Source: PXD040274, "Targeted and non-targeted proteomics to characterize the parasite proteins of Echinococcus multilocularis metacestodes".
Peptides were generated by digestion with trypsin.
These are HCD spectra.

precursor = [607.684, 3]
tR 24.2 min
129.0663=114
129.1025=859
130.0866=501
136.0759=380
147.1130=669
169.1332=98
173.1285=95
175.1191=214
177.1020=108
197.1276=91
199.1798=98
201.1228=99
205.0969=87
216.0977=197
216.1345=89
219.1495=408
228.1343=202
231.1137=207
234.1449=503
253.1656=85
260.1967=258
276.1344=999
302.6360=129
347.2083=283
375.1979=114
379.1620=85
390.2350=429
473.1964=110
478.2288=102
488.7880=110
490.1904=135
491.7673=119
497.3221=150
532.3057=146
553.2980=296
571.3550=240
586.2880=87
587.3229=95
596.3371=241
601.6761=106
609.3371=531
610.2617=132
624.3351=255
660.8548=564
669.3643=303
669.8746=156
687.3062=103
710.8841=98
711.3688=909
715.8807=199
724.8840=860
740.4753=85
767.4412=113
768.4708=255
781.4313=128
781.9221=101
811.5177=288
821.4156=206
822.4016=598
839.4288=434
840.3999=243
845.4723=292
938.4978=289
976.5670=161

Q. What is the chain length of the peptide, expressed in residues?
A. Its length is 16 residues.

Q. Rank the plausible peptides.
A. IRVQISAAHSQEQIIK, probability 0.99

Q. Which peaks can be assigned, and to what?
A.
129.1025  y1-18
130.0866  y1-17
147.1130  y1
253.1656  b2-17
260.1967  y2
473.1964  internal SQEQ
488.7880  b9^2+
491.7673  y8^2+
497.3221  b4
532.3057  b10^2+
587.3229  b11-18^2+
596.3371  b11^2+
601.6761  precursor-18^3+
660.8548  b12^2+
715.8807  b13-18^2+
724.8840  b13^2+
740.4753  a7
768.4708  b7
781.4313  b14^2+
845.4723  y7
976.5670  b9

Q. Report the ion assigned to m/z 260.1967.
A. The ion at m/z 260.1967 is y2, corresponding to the last 2 residues (IK), charge 1+.

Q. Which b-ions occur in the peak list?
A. b4, b7, b9, b10, b11, b12, b13 and b14.

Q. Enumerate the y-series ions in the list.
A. y1, y2, y7 and y8.

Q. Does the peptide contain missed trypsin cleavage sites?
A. The enzyme failed to cut after R2, giving a count of 1.